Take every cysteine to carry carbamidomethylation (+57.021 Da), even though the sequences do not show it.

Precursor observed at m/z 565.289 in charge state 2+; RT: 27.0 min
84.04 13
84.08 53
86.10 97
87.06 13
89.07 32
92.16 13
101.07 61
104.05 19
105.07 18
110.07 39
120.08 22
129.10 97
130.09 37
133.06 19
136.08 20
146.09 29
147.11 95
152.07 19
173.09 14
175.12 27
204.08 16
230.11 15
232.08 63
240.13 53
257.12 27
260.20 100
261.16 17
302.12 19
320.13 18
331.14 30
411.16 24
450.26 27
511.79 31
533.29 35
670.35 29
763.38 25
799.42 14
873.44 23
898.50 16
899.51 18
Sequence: ACVIH[Oxidation]GTDLK - 0.25
Precursor neutral mass: 1128.563 Da
Peak labels: 84.08: immonium K-NH3, 86.10: immonium L/I, 110.07: immonium H, 129.10: y1-H2O, 130.09: y1-NH3, 147.11: y1, 204.08: a2, 232.08: b2, 260.20: y2, 331.14: b3, 533.29: y5, 799.42: y7, 898.50: y8, 899.51: y8 isotope

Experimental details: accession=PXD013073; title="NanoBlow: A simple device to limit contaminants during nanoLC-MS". Species: Mus musculus. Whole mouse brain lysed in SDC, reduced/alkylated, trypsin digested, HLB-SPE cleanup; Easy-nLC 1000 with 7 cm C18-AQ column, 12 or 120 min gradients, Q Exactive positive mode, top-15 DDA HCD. Enzyme used for proteolysis: trypsin. The fragmentation method was HCD, and the measurements were made on Q Exactive.